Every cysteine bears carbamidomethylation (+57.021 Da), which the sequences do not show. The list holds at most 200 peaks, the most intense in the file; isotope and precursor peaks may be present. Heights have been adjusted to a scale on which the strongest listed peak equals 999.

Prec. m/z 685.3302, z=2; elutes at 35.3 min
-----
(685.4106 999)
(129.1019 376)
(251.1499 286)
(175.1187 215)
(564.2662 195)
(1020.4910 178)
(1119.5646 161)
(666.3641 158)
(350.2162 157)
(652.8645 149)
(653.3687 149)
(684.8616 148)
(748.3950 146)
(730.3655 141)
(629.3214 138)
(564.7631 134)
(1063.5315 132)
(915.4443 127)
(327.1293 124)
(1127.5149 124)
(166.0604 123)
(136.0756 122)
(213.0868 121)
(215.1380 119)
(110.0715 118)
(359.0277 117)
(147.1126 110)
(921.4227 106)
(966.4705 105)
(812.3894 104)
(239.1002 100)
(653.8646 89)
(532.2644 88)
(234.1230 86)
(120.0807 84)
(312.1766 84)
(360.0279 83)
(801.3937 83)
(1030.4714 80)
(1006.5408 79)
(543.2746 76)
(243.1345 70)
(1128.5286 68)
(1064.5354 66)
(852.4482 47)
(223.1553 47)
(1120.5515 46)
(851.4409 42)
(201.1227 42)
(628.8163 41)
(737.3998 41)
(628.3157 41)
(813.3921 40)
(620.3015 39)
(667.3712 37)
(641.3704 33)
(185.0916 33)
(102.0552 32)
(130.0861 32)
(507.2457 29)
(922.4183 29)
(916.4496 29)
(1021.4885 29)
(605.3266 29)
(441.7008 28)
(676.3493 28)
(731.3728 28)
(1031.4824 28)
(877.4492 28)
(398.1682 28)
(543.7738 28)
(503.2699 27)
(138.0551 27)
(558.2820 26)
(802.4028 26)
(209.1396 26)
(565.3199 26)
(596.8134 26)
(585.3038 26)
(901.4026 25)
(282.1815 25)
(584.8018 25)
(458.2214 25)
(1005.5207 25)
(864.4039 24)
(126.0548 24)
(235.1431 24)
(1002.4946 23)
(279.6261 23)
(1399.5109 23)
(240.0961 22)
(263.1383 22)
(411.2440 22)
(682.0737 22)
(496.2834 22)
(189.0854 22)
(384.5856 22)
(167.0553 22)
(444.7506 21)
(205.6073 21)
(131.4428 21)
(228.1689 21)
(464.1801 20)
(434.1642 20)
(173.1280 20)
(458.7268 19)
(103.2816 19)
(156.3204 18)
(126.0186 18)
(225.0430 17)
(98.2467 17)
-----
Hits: {"LEPDNATAM[Oxidation]VHR": "99%"}
Modifications: oxidation on M9 | Chemical formula: C56H92N18O20S | Monoisotopic mass: 1368.6456 Da | Share of listed intensity explained: 34% | Backbone bonds with an ion: 10 of 11 | Measured neutral mass: 1368.646 Da | Residues the ladder does not order: L1-E2
Peaks accounted for: 175.12 = y1, 312.18 = y2, 411.24 = y3, 558.28 = y4, 629.32 = y5, 730.37 = y6, 801.39 = y7, 915.44 = y8, 458.22 = y8++, 1030.47 = y9, 1127.51 = y10, 564.27 = y10++, 243.13 = b2, 812.39 = b8, 565.32 = y5-CH4SO, 666.36 = y6-CH4SO, 737.40 = y7-CH4SO, 851.44 = y8-CH4SO, 966.47 = y9-CH4SO, 1063.53 = y10-CH4SO, 532.26 = y10-CH4SO++, 215.14 = a2, 327.13 = PDN internal, 398.17 = PDNA internal, 102.06 = E immonium, 110.07 = H immonium, 458.73 = y8++ iso1, 564.76 = y10++ iso1, 667.37 = y6-CH4SO iso1, 731.37 = y6 iso1, 802.40 = y7 iso1, 813.39 = b8 iso1, 916.45 = y8 iso1, 1031.48 = y9 iso1, 1064.54 = y10-CH4SO iso1

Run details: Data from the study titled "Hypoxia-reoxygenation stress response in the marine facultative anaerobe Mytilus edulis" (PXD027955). Taxon: Mytilus edulis. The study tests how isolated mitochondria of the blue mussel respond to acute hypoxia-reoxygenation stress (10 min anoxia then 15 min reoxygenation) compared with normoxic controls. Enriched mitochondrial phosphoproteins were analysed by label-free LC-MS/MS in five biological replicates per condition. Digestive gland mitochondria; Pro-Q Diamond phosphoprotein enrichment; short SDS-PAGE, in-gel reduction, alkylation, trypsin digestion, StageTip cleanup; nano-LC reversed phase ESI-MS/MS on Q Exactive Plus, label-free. Proteolytic enzyme: trypsin.